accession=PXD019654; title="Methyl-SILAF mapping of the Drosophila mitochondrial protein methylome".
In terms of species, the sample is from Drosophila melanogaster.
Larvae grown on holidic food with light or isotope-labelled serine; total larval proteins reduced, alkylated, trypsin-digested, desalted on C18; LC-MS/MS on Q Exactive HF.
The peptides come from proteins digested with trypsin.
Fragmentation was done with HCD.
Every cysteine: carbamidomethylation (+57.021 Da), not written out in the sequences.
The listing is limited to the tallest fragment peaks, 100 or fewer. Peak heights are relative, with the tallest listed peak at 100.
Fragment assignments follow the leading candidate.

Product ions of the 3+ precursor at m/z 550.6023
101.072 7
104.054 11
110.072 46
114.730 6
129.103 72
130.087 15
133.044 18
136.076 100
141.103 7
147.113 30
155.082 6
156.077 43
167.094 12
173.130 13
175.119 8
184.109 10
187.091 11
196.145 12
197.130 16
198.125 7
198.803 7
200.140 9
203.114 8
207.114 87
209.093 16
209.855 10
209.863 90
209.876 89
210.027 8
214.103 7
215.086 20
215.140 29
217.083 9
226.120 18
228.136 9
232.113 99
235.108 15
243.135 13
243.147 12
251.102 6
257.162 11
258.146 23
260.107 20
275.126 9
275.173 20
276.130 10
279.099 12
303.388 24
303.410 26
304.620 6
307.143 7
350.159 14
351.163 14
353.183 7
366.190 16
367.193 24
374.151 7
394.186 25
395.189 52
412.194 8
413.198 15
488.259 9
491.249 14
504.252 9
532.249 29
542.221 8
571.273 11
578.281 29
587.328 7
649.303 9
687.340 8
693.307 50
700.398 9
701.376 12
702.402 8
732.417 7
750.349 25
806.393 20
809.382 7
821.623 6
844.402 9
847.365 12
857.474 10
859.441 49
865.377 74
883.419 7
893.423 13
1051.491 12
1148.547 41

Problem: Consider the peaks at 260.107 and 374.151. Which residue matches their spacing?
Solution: Subtraction gives 114.044, which matches the residue mass of asparagine (N) (114.043).

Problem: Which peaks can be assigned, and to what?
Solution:
* 232.11 = a2+
* 129.10 = y1-H2O+
* 395.19 = y7-NH3++
* 693.31 = y6+
* 1148.55 = y11+
* 147.11 = y1+
* 578.28 = y5+
* 258.15 = y2-NH3+
* 260.11 = b2+
* 806.39 = y7+
* 275.17 = y2+
* 133.04 = a1+
* 130.09 = y1-NH3+
* 491.25 = y4+
* 893.42 = y8+
* 1051.49 = y10+
* 257.16 = y2-H2O+
* 571.27 = b11-H2O++
* 844.40 = b8+
* 687.34 = y13-NH3++
* 374.15 = b3+
* 101.07 = immonium Q

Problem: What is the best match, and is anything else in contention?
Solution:
- CVNKPGTSLDSSEQK (prob. 99%)

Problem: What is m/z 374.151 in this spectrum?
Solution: The signal at m/z 374.151 corresponds to b3+, namely the first 3 residues (CVN), charge 1+.